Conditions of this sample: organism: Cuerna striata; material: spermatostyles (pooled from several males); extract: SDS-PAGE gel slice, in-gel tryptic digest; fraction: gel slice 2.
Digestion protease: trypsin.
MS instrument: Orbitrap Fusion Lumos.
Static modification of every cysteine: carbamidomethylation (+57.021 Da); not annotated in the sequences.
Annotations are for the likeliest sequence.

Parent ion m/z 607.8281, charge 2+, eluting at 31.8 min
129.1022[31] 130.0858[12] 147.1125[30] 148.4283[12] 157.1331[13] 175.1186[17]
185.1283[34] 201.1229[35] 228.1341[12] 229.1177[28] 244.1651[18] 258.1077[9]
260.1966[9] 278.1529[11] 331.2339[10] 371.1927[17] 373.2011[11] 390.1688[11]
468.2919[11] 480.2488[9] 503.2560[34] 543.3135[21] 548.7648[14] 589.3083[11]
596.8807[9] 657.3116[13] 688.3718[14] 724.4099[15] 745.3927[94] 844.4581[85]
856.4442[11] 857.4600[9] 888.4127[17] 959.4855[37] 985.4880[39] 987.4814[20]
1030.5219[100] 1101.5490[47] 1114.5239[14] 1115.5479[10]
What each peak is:
ion	m/z
y1 +R	175.1186
y6	688.3718
y7 +G	745.3927
y7^2+	373.2011
y8 +V	844.4581
y9 +D	959.4855
y9^2+	480.2488
y10 +A	1030.5219
y11 +A	1101.5490
b2 +LA	185.1283
b4 +AD	371.1927
a2	157.1331
int(QE)	258.1077
Proposed peptide: LAADVGKAGQER (99%)
Modified residues: none; Mass error: +0.1 ppm; Intensity explained: 51%; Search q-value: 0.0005; Protein match: ADP/ATP translocase (g.3040, A0A1B6EIU4); Measured neutral mass: 1213.642 Da